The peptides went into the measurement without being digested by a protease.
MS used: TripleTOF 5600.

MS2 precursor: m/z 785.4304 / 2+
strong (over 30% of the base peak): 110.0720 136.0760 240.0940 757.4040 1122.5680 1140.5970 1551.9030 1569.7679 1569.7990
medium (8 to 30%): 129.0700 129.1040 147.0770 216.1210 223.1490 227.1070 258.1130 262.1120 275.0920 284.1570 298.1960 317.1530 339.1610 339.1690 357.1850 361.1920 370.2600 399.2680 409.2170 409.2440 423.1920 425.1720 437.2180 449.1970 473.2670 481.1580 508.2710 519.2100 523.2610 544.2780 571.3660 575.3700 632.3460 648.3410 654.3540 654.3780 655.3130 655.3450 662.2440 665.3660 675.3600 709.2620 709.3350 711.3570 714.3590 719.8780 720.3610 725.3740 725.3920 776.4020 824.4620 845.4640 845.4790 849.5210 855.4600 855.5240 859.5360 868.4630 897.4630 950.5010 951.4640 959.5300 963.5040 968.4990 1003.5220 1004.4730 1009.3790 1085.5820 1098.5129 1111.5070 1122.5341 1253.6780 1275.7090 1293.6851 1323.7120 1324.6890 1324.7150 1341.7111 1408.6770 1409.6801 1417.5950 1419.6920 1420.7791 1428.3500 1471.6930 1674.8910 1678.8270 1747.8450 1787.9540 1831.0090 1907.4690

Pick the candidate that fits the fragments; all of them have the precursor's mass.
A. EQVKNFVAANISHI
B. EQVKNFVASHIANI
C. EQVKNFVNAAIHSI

EQVKNFVASHIANI, listed as B. The matched b and y ions number 7 for A, 11 for B and 6 for C.

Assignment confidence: 99%
Matched peaks:
110.0720	immonium H
1140.5970	b10
240.0940	b2-H2O
1122.5680	b10-H2O
1324.6890	b12
1253.6780	b11
824.4620	y8
711.3570	b13-NH3++
654.3540	y6
1003.5220	b9
258.1130	b2
845.4640	b7
725.3920	y7
719.8780	b13++
339.1690	b3-H2O
1085.5820	y10